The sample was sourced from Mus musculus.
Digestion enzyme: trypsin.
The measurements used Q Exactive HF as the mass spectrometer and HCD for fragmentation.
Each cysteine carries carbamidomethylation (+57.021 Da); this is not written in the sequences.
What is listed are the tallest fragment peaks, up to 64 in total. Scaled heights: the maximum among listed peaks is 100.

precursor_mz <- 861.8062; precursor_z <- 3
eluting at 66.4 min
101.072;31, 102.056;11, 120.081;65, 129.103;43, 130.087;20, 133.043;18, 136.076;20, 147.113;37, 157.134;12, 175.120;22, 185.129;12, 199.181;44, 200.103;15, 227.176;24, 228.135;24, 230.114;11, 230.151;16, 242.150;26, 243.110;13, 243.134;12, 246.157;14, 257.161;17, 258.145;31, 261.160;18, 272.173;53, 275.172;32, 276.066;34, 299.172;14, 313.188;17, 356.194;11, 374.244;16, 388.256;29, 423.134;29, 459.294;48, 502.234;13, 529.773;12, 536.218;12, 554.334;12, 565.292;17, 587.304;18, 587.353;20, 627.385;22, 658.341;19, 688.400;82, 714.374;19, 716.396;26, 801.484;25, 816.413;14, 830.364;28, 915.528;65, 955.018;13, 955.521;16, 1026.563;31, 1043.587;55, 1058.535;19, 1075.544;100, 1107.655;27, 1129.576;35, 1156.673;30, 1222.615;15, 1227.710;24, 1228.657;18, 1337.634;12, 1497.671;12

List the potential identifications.
TKEEVAGTLEAVQAIQNITQALQK
ID confidence: high

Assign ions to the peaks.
[(147.113, "y1"), (275.172, "y2"), (388.256, "y3"), (459.294, "y4"), (587.353, "y5"), (688.400, "y6"), (801.484, "y7"), (915.528, "y8"), (1043.587, "y9"), (1156.673, "y10"), (1227.710, "y11"), (230.151, "b2"), (587.304, "b5"), (658.341, "b6"), (816.413, "b8"), (1058.535, "b10"), (529.773, "b10^2+"), (1129.576, "b11"), (565.292, "b11^2+"), (714.374, "b14^2+"), (129.103, "y1-18"), (130.087, "y1-17"), (257.161, "y2-18"), (258.145, "y2-17"), (1026.563, "y9-17"), (955.018, "y18-17^2+"), (157.134, "AI-28 internal"), (185.129, "AI internal"), (200.103, "QA internal"), (228.135, "VQ internal"), (230.114, "TQ internal"), (242.150, "IQ internal"), (243.110, "QN internal"), (243.134, "LE internal"), (299.172, "AVQ internal"), (313.188, "QAI internal"), (356.194, "IQN internal"), (101.072, "immonium Q"), (102.056, "immonium E"), (955.521, "y18-17^2+ 13C")]

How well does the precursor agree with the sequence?
With a calculated m/z of 861.8045, the error comes to +2.0 ppm.

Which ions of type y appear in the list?
y1, y2, y3, y4, y5, y6, y7, y8, y9, y10 and y11.

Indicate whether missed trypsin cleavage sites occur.
1 left uncut: after K2.

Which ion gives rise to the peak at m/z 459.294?
At m/z 459.294 the ion is y4, which denotes the last 4 residues (ALQK), charge 1+.